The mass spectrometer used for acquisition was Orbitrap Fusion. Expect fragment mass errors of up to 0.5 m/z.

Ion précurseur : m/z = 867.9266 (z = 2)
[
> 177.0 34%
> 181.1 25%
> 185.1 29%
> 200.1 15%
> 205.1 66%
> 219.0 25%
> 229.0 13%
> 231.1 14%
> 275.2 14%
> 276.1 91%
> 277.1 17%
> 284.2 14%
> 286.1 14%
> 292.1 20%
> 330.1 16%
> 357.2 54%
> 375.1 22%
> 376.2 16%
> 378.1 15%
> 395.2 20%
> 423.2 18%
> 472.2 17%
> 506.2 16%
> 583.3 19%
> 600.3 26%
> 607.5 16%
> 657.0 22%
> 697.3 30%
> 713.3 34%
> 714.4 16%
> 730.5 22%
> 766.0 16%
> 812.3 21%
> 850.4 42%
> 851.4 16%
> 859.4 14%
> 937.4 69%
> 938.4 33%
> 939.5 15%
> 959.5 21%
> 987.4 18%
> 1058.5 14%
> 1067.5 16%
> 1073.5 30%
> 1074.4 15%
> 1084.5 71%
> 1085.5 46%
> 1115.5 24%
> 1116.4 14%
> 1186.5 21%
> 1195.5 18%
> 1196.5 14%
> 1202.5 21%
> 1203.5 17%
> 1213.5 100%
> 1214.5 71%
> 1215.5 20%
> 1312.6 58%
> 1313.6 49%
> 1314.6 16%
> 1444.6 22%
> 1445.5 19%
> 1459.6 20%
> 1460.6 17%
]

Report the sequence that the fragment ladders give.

Given a precursor m/z of 867.9266 and a charge of 2+, the neutral mass equals 1733.839 Da.

y ions in order from the C-terminus, measured from water plus a proton (19.018):
y ion 185.1: +166.1 = a gap that this step does not resolve
y ion 286.1: +101.0 = T
y ion 357.2: +71.1 = A
y ion 472.2: +115.0 = D
y ion 600.3: +128.1 = K/Q
y ion 713.3: +113.0 = L/I
y ion 850.4: +137.1 = H
y ion 937.4: +87.0 = S
y ion 1084.5: +147.1 = F
y ion 1213.5: +129.0 = E
y ion 1312.6: +99.1 = V
y ion 1459.6: +147.0 = F
Mass difference, last y ion to MH+: 275.2 = maybe C(+57.02) + D, or F + K/Q, or K/Q + M(+15.99); order not shown

Reading from the N-terminal end, the b series starts at a proton (1.007):
b2 205.1: +204.1 = maybe F + G, or G + M(+15.99); order not shown
b3 276.1: +71.0 = A
b4 423.2: +147.1 = F

Together the steps give (204.1 Da)AFVEFSHL(K/Q)DAT(166.1 Da), with each open stretch written as its mass. L stands for leucine or isoleucine, which have the same mass.

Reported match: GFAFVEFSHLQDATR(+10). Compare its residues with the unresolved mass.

Gap 204.1 -> GF (204.090)
Gap 166.1 -> R(+10) (166.109)
The whole peptide comes to 1733.840 Da, against 1733.839 measured.

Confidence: confident
Identified fragments: a2 = 177.0, y1 = 185.1, b2 = 205.1, b3 = 276.1, y2 = 286.1, y3 = 357.2, a4 = 395.2, b4 = 423.2, y4 = 472.2, y5-NH3 = 583.3, y5 = 600.3, y10++ = 607.5, y11++ = 657.0, y6 = 713.3, y6 13C = 714.4, y12++ = 730.5, y13++ = 766.0, y7 = 850.4, y7 13C = 851.4, y8 = 937.4, y8 13C = 938.4, y9-NH3 = 1067.5, y9 = 1084.5, y9 13C = 1085.5, y10-H2O = 1195.5, y10 = 1213.5, y10 13C = 1214.5, y11 = 1312.6, y11 13C = 1313.6, y12 = 1459.6, y12 13C = 1460.6